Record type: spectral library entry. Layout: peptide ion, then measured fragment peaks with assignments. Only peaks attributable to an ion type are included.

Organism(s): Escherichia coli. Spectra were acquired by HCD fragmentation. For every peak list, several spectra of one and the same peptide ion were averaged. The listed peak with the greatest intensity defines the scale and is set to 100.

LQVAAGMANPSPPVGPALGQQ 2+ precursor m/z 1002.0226
130.050=16% = y1-NH3
147.077=47% = y1
155.081=4% = int. GP
169.098=6% = int. PA
197.129=4% = int. PV
226.119=10% = int. GPA
228.135=5% = int. QV
257.125=18% = y2-H2O
258.108=19% = y2-NH3
275.135=10% = y2
294.181=13% = int. PPV
315.130=13% = y3-NH3
332.158=16% = y3
341.220=10% = b3
412.258=10% = b4
445.242=13% = y4
467.266=4% = int. PALGQ
483.295=6% = b5
519.294=13% = int. PPVGPA
540.316=5% = b6
613.333=22% = y6
670.352=35% = y7
742.393=11% = b8
839.409=8% = b9-NH3
856.438=9% = b9
866.479=9% = y9
946.499=11% = y10-NH3
963.527=100% = y10
1023.502=5% = b11-NH3
1040.521=7% = b11
1147.616=13% = y12
1390.712=12% = b15
Certainty: near certain